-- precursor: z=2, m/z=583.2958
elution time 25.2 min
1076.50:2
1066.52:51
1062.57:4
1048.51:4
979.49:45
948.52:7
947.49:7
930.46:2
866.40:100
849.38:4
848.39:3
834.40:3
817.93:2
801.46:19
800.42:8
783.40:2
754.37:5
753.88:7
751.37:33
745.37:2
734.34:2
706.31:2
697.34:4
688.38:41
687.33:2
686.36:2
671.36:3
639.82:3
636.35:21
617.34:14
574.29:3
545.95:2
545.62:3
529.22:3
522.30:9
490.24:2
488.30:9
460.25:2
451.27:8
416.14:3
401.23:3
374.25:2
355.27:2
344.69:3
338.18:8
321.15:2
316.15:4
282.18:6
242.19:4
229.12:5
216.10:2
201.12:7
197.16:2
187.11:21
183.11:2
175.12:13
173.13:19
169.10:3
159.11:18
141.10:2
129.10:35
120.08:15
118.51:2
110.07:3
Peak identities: y1 +R at 175.12, y2 +Y at 338.18, y3 +L at 451.27, y4 +A at 522.30, y5 +N at 636.35, y6 +D at 751.37, y7 +D at 866.40, y8 +I at 979.49, y8++ at 490.24, y9 +S at 1066.52, b2 +VS at 187.11, y2-NH3 at 321.15, y6-NH3 at 734.34, y7-H2O at 848.39, y7-NH3 at 849.38, y9-H2O at 1048.51, b2-H2O at 169.10, b3-H2O at 282.18, a2 at 159.11, parent-H2O++ at 574.29, int(SI-CO) at 173.13, int(SI-H2O) at 183.11, int(SI) at 201.12, int(ID) at 229.12, int(SID) at 316.15, int(DDNA) at 416.14
Likeliest peptide: VSIDDNALYR
P(correct): 99%
Monoisotopic mass: 1164.5775 Da | Precursor error: -0.4 ppm | Explained intensity: 63% | Bond coverage: 9 of 9 | From protein: Succinate--CoA ligase [ADP-forming] subunit beta (sucC, F0RFX9) | Protein's organism: Cellulophaga lytica | Neutral mass: 1164.577 Da | Residues whose order the peaks leave open: none
Likely co-fragmented peptide: LKLDSENFLAENAKR, 3+, precursor 583.32. Ions: b2 at 242.19, b3 at 355.27, y3 at 374.25, y4 at 488.30, y5 at 617.34, y6 at 688.38, b7 at 800.42, y7 at 801.46, b8 at 947.49, y9 at 1062.57

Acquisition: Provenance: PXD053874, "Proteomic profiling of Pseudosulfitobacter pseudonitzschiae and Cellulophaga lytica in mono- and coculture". Organisms in this study: Cellulophaga lytica and Pseudosulfitobacter pseudonitzschiae. Cells harvested from RMAR agar plates, lysed in SDS/DTT buffer by sonication, digested using protein aggregation capture on microparticles; nano-LC (nLC1000) Orbitrap Exploris 480 data-dependent MS/MS, label-free quantification with MaxQuant. Digested with trypsin. Spectra were recorded on Orbitrap Exploris 480 using HCD fragmentation.